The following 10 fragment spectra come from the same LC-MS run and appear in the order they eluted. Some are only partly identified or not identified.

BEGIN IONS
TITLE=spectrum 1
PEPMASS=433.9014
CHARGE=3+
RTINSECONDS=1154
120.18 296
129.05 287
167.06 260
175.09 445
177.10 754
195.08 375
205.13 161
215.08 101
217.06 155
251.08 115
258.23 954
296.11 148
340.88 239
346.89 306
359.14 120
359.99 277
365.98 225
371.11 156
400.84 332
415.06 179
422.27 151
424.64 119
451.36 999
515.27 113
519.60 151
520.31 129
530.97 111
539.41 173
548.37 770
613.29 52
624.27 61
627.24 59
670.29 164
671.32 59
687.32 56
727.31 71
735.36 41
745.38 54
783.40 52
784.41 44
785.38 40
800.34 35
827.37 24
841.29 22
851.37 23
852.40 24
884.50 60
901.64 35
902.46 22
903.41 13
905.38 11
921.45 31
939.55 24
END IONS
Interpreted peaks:
y1 +R	175.09
y4 +ALR	515.27
y4^2	258.23
y6 +GN[Deamidated]	687.32
y7 +L	800.34
y7^2	400.84
y8 +T	901.64
y8^2	451.36
y9^2 +H	519.60
y9^3	346.89
y10^2 +G	548.37
y10^3	365.98
y11^3 +F	415.06
b2 +GF	205.13
b5^2 +GHT	251.08
b7 +LG	670.29
y7-NH3	783.40
y8-NH3	884.50
y10-H2O^2	539.41
a2	177.10
a4	371.11
imm(F)	120.18
b7+i	671.32
y8+i	902.46
First choice: GFGHTLGN[Deamidated]ALRR
Confidence: fairly high, 90%
PTMs: deamidation on N8
Cleavages seen: 9 of 11

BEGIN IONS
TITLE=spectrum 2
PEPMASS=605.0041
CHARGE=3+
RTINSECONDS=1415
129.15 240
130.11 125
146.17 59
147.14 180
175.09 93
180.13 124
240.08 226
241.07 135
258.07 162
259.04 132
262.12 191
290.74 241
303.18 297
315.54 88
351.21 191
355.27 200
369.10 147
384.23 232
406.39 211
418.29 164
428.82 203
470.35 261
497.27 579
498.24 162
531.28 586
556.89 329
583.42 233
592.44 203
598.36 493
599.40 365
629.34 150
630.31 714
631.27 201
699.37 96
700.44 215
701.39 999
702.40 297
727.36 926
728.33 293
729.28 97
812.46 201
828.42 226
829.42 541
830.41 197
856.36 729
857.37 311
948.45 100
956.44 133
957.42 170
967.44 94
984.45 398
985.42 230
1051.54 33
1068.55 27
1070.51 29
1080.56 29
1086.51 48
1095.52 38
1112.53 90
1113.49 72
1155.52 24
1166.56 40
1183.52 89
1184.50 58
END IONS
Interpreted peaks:
y1 +K	147.14
y2 +R	303.18
y3 +N[Deamidated]	418.29
y4 +L	531.28
y5 +V	630.31
y6 +A	701.39
y6^2	351.21
y7 +Q	829.42
y8 +Q	957.42
y9 +E	1086.51
b3 +RLN	384.23
b4 +I	497.27
b5 +T	598.36
b6 +E	727.36
b7 +E	856.36
b7^2	428.82
b8 +Q	984.45
b9 +Q	1112.53
b9^2	556.89
b10 +A	1183.52
b10^2	592.44
y7-NH3	812.46
y9-H2O	1068.55
b8-NH3	967.44
b9-NH3	1095.52
b10-NH3	1166.56
b10-H2O^2	583.42
a6	699.37
a10	1155.52
a1 or y1-H2O	129.15
b4+i	498.24
y5+i	631.27
y6+i	702.40
b6+i	728.33
y7+i	830.41
b7+i	857.37
b8+i	985.42
b9+i	1113.49
b10+i	1184.50
First choice: RLNITEEQQAVLN[Deamidated]RK
Confidence: fairly high, 95%
PTMs: deamidation on N13
Cleavages seen: 12 of 14

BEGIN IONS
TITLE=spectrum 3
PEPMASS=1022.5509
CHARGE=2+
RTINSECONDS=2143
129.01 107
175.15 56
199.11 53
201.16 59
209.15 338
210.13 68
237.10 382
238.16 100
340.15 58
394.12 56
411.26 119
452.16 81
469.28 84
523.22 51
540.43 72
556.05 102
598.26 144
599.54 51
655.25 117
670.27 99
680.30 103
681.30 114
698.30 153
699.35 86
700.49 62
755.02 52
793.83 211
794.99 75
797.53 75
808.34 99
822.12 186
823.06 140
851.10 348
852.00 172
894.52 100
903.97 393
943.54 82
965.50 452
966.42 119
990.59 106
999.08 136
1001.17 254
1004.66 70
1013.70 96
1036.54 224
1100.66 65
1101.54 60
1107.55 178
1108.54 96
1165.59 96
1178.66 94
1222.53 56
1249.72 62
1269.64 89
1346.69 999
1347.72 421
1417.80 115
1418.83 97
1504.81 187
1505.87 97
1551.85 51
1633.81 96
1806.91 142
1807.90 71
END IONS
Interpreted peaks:
y1 +R	175.15
y6	598.26
y8 +AQ	797.53
y10 +PA	965.50
y11 +A	1036.54
y12 +A	1107.55
y13 +A	1178.66
y14 +A	1249.72
y15 +P	1346.69
y16 +A	1417.80
y17 +S	1504.81
y18 +E	1633.81
b4	411.26
b7 +ESA	698.30
b4-NH3	394.12
b5-NH3	523.22
b7-H2O	680.30
b7-NH3	681.30
b11-H2O	990.59
a7	670.27
y18-H2O^2 or b18^2	808.34
p-H2O^2	1013.70
b7+i	699.35
y10+i	966.42
y12+i	1108.54
y15+i	1347.72
y16+i	1418.83
y17+i	1505.87
First choice: APAK[Carbamyl]ESAPAAAAPAAQPALAAR
Confidence: medium, 65%
Competing matches: [Carbamyl]-APAKESAPAAAAPAAQPALAAR, very low, 25%
The peaks do not settle the modification site.

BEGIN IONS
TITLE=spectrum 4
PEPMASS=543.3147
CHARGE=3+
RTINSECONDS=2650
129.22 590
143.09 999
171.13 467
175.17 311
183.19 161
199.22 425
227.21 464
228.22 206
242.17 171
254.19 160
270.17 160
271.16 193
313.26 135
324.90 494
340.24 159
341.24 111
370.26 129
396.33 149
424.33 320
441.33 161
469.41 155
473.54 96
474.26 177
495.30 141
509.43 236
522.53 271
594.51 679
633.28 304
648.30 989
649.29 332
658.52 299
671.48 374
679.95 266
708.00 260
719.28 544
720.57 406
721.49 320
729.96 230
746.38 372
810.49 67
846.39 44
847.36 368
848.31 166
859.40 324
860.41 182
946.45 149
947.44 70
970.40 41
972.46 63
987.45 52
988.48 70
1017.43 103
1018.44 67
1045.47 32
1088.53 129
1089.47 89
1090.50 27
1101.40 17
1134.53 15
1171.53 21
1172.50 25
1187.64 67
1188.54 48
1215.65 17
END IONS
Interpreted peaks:
y1 +R	175.17
y6	648.30
y6^2	324.90
y7 +A	719.28
y8 +K	847.36
y8^2	424.33
y9 +V	946.45
y9^2	473.54
y10 +A	1017.43
y10^2	509.43
y10^3	340.24
y11 +A	1088.53
y12 +V	1187.64
y12^2	594.51
y13^2 +K[Carbamyl]	679.95
b2 +GI	171.13
b3 +V	270.17
b4 +K[Carbamyl]	441.33
b5^2 +V	271.16
b12	1134.53
a2	143.09
a3	242.17
y6+i	649.29
y8+i	848.31
y9+i	947.44
y10+i	1018.44
y11+i	1089.47
y12+i	1188.54
First choice: GIVK[Carbamyl]VAAVKAPGFGDR
Confidence: fairly high, 90%
PTMs: carbamylation on K4
Cleavages seen: 11 of 15

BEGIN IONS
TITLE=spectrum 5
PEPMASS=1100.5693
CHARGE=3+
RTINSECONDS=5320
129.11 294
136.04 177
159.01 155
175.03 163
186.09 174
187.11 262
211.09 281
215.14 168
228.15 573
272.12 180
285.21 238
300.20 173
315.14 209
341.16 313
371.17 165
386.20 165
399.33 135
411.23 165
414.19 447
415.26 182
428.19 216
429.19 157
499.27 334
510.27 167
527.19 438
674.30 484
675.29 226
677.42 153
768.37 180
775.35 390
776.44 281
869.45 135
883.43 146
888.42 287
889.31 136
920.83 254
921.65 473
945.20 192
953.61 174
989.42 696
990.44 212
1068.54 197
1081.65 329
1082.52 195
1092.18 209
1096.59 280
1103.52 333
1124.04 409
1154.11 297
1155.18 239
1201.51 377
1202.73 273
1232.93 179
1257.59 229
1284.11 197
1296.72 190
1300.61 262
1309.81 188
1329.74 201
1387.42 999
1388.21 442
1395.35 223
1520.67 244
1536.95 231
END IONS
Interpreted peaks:
y1 +R	175.03
y6	674.30
y7 +T	775.35
y8 +I	888.42
y9 +T	989.42
y11 +VI	1201.51
y12 +V	1300.61
y14 +GY	1520.67
y21^2	1124.04
y26^2	1387.42
y29^2 +GEI	1536.95
b2 +VQ	228.15
b3 +G	285.21
b4 +E	414.19
b5 +I	527.19
y25-H2O^2	1329.74
b2-NH3	211.09
b5-NH3	510.27
a4	386.20
a5	499.27
imm(Y)	136.04
y6+i	675.29
y8+i	889.31
y9+i	990.44
First choice: VQGEIPENADLKTLVGN[Deamidated]GYVVITITPSEGER
Confidence: low, 40%
Competing matches: none of these, low, 60%

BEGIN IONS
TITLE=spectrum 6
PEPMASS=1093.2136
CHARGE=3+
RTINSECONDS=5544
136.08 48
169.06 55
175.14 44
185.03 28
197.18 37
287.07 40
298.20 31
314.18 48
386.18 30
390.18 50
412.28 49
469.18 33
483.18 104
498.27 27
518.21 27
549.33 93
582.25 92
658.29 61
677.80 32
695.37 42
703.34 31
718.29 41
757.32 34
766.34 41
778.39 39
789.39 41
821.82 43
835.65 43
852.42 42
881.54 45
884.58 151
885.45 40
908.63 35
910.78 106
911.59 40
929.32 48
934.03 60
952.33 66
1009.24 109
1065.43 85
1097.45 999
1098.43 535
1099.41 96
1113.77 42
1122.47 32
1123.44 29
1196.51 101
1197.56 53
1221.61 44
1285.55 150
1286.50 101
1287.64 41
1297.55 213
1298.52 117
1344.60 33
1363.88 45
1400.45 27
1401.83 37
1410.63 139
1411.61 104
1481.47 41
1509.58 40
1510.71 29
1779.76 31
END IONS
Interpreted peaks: no ion series assigned
First choice: none found

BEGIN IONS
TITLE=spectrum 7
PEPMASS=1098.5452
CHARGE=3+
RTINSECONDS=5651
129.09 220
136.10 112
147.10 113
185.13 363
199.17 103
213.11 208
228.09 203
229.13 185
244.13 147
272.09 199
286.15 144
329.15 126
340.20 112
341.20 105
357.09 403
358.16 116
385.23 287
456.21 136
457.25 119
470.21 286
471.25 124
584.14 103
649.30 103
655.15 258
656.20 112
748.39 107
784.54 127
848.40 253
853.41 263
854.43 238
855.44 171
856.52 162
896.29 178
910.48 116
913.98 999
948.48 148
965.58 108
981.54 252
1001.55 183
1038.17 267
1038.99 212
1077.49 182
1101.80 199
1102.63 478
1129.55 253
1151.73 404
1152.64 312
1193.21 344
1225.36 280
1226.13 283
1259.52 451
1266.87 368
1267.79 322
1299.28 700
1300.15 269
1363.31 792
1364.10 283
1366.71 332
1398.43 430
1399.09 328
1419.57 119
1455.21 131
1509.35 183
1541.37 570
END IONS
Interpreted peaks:
y2 +PR	272.09
y6	748.39
y8 +AE	948.48
y9 +Q[Deamidated]	1077.49
y15^2	853.41
y16^2 +S	896.29
y18^2 +GL	981.54
y20^2 +QN	1102.63
y21^2 +V	1151.73
y23^2 +FM[Oxidation]	1299.28
y24^2 +Q	1363.31
y25^2 +A	1398.43
y26^2 +L	1455.21
y28^2 +GD	1541.37
b2 +IV	213.11
b4 +GD	385.23
a2	185.13
a5	470.21
First choice: IVGDLAQFM[Oxidation]VQNGLSRAEAEAQ[Deamidated]AEELSFPR
Confidence: fairly high, 90%
PTMs: oxidation on M9 and deamidation on Q22
Cleavages seen: 14 of 29

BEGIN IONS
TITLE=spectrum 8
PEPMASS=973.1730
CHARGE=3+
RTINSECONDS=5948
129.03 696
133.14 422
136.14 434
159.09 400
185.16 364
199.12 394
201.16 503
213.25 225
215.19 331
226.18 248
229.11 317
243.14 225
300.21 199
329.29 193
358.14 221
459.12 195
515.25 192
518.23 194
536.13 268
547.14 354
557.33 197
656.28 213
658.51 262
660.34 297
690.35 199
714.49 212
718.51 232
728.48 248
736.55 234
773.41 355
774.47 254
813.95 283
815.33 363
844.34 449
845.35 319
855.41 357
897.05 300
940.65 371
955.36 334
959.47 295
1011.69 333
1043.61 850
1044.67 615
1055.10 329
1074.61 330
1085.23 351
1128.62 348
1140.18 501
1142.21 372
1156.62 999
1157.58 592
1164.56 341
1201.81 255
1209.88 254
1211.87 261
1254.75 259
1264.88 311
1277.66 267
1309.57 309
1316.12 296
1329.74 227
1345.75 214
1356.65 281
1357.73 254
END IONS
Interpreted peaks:
y3^2 +GLK	159.09
y5 +TE	547.14
y6 +I	660.34
y7 +I	773.41
y8 +A	844.34
y25^2	1201.81
y27^2 +SK	1309.57
b2 +EV	229.11
b5 +ASK	515.25
b8 +AND	815.33
b28^2	1329.74
y1-H2O	129.03
y2-NH3	243.14
b16-H2O^2	736.55
a2	201.16
b3 or y3-NH3	300.21
First choice: EVASKANDAAGDGTTTATVLAQ[Deamidated]AIITEGLK
Confidence: very low, 30%
Competing matches: EVASKAN[Deamidated]DAAGDGTTTATVLAQAIITEGLK, very low, 25%; EVASKANDAAGDGTTTATVLAQAIITEGLK picked at isotope +1, very low, 20%; none of these, very low, 25%

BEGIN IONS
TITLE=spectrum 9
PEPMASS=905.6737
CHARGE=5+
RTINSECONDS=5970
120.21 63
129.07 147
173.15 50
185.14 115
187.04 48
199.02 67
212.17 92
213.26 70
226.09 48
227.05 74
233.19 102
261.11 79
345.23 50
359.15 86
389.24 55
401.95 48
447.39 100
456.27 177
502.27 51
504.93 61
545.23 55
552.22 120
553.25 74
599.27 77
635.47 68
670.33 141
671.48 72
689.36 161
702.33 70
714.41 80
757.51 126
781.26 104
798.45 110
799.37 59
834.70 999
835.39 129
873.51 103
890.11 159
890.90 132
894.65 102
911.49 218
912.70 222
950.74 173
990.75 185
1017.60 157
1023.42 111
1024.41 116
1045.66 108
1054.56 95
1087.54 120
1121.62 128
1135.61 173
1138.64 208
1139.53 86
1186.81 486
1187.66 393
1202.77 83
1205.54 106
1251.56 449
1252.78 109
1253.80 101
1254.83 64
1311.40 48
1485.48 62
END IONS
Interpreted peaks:
y3 +LTR	389.24
y4 +Y	552.22
y5 +H	689.36
y6^2 +L	401.95
y7 +A	873.51
y20^2	1135.61
y20^3	757.51
y26^2	1485.48
b3^2 +RSE	187.04
b5 +LI	599.27
b6 +A	670.33
b7 +K	798.45
b8 +I	911.49
b8^2	456.27
b9^2 +P	504.93
b11^2 +NF	635.47
b2-H2O	226.09
b2-NH3	227.05
b11-H2O	1251.56
a1	129.07
y13^2 or b7-NH3	781.26
y15^2 or b8-NH3	894.65
y26^3 or b9-H2O	990.75
y18^2 or y27^3	1023.42
imm(F)	120.21
b6+i	671.48
b7+i	799.37
First choice: RSELIAKIPNFWVTTFVNHPQVSALLGEEDEEALHYLTR picked at isotope +1
Confidence: fairly high, 85%
Competing matches: none of these, very low, 15%
PTMs: none
Cleavages seen: 14 of 38

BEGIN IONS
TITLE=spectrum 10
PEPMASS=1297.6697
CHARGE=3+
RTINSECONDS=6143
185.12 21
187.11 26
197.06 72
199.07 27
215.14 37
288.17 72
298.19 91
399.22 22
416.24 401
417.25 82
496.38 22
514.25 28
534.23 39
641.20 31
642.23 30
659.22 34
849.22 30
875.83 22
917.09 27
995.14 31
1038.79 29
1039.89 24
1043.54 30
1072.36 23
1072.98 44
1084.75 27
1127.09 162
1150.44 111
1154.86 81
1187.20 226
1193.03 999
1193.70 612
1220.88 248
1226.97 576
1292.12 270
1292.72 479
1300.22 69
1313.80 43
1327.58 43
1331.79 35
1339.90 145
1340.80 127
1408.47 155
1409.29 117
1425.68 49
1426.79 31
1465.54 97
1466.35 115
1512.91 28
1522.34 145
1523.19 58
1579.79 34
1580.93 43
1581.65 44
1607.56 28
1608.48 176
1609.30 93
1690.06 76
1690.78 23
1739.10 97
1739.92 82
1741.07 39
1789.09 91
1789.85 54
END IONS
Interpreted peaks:
y3 +LRK	416.24
y16^2	917.09
y18^2 +GV	995.14
y19^2 +S	1038.79
y21^2 +TM	1154.86
y25^2	1339.90
y26^2 +H	1408.47
y27^2 +N	1465.54
y33^3	1193.03
b2 +LT	215.14
b8	849.22
b13	1425.68
y3-NH3	399.22
b2-H2O	197.06
b3-H2O	298.19
b5-H2O	496.38
b6-H2O	659.22
b25-H2O^2	1300.22
a2	187.11
a3	288.17
y3+i	417.25
b13+i	1426.79
First choice: LTTPTYGDLNHLVSATMSGVTTSLRFP[Oxidation]GQLNADLRK
Confidence: very low, 25%
Competing matches: LTTPTYGDLNHLVSATM[Oxidation]SGVTTSLRFPGQLNADLRK, very low, 5%; none of these, medium, 70%
The peaks do not settle the modification site.

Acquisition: The digestion used trypsin. MS/MS on Orbitrap Fusion, fragmentation by HCD. Fragment masses are of low resolution, good to about 0.5 m/z.